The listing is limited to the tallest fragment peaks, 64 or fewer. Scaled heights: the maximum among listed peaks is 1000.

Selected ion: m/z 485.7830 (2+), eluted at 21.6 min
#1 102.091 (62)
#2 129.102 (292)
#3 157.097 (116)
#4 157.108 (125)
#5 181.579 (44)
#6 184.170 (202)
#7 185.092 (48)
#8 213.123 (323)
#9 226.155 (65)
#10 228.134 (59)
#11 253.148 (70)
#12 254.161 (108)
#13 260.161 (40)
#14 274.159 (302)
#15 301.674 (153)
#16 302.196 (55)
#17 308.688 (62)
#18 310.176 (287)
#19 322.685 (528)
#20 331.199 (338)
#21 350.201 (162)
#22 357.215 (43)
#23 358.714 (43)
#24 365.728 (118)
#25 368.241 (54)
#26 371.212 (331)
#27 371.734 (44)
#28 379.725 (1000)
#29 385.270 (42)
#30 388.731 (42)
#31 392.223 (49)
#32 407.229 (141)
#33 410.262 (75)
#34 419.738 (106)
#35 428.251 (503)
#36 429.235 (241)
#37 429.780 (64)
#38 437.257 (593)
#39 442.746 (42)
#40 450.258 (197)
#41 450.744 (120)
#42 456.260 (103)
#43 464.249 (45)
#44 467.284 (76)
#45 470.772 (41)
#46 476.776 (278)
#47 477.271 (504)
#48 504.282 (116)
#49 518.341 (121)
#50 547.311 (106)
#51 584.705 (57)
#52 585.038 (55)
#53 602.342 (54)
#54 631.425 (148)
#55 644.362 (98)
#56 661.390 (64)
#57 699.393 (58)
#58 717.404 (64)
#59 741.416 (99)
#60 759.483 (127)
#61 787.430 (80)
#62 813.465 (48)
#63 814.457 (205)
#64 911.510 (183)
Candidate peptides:
1. RPRGPPPPP - very likely
Intensity explained: 59%
Backbone bonds with an ion: 8 of 8
Protein match: Splicing factor 3B subunit 2 (SF3B2, Q13435)
Protein positions: 245-253
Observed mass: 969.551 Da
Assignments: 213.123 = y2, 254.161 = b2, 274.159 = b5-NH3 2+, 310.176 = y3, 322.685 = b6-NH3 2+, 331.199 = b6 2+, 371.212 = b7-NH3 2+, 379.725 = b7 2+, 407.229 = y4, 410.262 = b3, 419.738 = b8-NH3 2+, 428.251 = b8 2+, 450.258 = b4-NH3, 467.284 = b4, 476.776 = p-H2O 2+, 477.271 = p-NH3 2+, 504.282 = y5, 547.311 = b5-NH3, 602.342 = internal PRGPPP, 644.362 = b6-NH3, 661.390 = b6, 717.404 = y7, 741.416 = b7-NH3, 814.457 = y8

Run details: Derived from Homo sapiens. Sample details: clinical group: metastatic ovarian cancer; extract: HLA class I immunopeptidome. These peptides were analyzed without prior protease digestion. Mass spectrometer: Orbitrap Eclipse. Fragmentation method: HCD.